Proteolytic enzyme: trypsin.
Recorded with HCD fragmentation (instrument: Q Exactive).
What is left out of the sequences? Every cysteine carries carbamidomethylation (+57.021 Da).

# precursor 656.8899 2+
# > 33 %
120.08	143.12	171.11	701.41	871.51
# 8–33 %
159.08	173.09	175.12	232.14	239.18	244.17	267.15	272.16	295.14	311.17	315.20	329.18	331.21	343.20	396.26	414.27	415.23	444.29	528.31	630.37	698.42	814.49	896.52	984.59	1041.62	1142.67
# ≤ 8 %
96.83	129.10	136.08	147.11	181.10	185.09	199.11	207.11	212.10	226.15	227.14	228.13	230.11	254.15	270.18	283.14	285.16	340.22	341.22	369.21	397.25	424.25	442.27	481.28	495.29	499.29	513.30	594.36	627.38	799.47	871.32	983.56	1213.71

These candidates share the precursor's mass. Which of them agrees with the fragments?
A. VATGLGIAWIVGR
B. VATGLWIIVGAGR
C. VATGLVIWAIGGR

Select A (VATGLGIAWIVGR). b and y ions matched: 17 for A, 11 for B and 11 for C.

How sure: 0.99
Labelled peaks: [(143.12, "a2"), (159.08, "TG internal"), (171.11, "b2"), (173.09, "AT internal"), (175.12, "y1"), (212.10, "ATG-H2O internal"), (228.13, "GLG internal"), (230.11, "ATG internal"), (232.14, "y2"), (244.17, "a3"), (254.15, "b3-H2O"), (272.16, "b3"), (311.17, "b4-H2O"), (329.18, "b4"), (331.21, "y3"), (341.22, "GLGI internal"), (343.20, "ATGL internal"), (414.27, "a5"), (424.25, "b5-H2O"), (442.27, "b5"), (444.29, "y4"), (481.28, "b6-H2O"), (499.29, "b6"), (594.36, "b7-H2O"), (630.37, "y5"), (701.41, "y6"), (814.49, "y7"), (871.51, "y8"), (984.59, "y9"), (1041.62, "y10"), (1142.67, "y11"), (1213.71, "y12")]